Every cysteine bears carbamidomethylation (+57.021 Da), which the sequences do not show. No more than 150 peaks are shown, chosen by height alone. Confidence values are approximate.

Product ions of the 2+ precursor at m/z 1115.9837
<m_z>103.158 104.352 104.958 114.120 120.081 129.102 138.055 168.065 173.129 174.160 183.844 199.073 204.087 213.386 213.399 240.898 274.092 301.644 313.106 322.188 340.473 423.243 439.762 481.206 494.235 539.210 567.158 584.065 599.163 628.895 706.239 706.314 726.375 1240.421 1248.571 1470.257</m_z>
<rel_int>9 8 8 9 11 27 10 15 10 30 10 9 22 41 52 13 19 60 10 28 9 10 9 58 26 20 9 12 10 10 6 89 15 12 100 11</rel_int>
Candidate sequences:
1) SIDFDEEFPSNMIPDGDFR [60%]
Interpreted peaks: 322.188 -> y(2), 494.235 -> y(4), 706.314 -> y(6), 1248.571 -> y(11), 173.129 -> a(2), 120.081 -> F immonium

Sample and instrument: The sample originates from Xenopus laevis. Sample conditions: material: calvaria bone (frontoparietal); time: stage NF60 (metamorphic tadpole). The proteins had been digested by trypsin. The instrument was Q Exactive HF-X. Fragment m/z values are singly charged equivalents where a charge could be assigned, and as recorded otherwise.